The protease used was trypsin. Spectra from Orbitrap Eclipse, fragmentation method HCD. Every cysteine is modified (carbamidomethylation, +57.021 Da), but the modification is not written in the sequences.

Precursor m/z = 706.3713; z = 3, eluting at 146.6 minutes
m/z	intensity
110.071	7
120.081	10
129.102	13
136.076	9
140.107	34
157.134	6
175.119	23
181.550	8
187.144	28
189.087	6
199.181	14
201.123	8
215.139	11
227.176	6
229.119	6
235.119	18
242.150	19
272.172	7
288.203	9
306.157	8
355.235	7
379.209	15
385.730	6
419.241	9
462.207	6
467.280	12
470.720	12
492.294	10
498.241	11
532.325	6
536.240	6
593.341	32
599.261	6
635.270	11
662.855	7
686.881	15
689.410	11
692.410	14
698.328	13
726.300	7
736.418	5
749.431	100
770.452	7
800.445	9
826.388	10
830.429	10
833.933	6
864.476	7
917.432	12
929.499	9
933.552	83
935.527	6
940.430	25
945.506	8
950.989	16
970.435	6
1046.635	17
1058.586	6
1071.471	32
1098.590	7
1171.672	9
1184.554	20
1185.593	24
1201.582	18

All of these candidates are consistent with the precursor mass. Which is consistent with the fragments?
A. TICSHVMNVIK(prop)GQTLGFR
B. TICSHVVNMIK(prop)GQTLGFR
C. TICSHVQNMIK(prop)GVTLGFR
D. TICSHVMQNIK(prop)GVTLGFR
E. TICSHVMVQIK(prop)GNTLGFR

Answer: C, TICSHVQNMIK(prop)GVTLGFR. Per candidate, the matched b and y ions number 8 for A, 8 for B, 19 for C, 16 for D and 8 for E.

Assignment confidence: 90%
Peak assignments: 110.071 -> Imm-H | 120.081 -> Imm-F | 175.119 -> y1 | 187.144 -> a2 | 201.123 -> internal VT | 215.139 -> b2 | 242.150 -> internal K(prop)G | 355.235 -> internal IK(prop)G | 379.209 -> y3 | 462.207 -> b4 | 467.280 -> y8^2 | 470.720 -> b8^2 | 492.294 -> y4 | 536.240 -> b9^2 | 593.341 -> y5 | 599.261 -> b5 | 692.410 -> y6 | 698.328 -> b6 | 749.431 -> y7 | 826.388 -> b7 | 933.552 -> y8 | 940.430 -> b8 | 1046.635 -> y9 | 1071.471 -> b9 | 1184.554 -> b10